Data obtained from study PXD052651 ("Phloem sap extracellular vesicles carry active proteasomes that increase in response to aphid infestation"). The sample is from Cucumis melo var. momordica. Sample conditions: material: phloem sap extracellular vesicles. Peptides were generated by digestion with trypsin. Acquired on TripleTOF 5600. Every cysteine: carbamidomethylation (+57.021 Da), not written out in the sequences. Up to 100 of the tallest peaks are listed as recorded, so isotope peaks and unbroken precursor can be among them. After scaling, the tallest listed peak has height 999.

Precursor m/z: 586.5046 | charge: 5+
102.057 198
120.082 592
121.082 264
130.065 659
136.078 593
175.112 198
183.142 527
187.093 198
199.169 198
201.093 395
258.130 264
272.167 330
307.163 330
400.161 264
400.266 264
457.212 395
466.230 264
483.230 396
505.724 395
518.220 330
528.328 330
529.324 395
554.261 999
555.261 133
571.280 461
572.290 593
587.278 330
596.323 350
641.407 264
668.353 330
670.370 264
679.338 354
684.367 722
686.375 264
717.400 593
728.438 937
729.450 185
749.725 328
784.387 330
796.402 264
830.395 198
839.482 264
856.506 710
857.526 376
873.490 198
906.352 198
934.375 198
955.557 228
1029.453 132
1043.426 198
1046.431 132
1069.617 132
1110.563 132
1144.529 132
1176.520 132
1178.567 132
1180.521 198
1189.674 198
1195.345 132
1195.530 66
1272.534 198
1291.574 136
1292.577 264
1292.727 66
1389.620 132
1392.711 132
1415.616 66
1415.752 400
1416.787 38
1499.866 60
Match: AKAEGNLPLYGFHDPESFVQSIQKPR
Probability: 90%
Could also be: none in contention
Precursor error: -2.2 ppm
Intensity explained: 37%
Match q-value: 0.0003
Taxon: Cucumis melo
Precursor neutral mass: 2927.487 Da
Explained peaks: b6-NH3 (554.261) | y6 (728.438) | b7 (684.367) | y7 (856.506) | imm(Y) (136.078) | imm(F) (120.082) | b6 (571.280) | y12 (1415.752) | y2 (272.167) | y4 (528.328) | int FHD (400.161) | y3 (400.266) | y5 (641.407) | y7-NH3 (839.482) | y8 (955.557) | y10 (1189.674) | b6-NH3 isotope (555.261) | b21^2 (1144.529)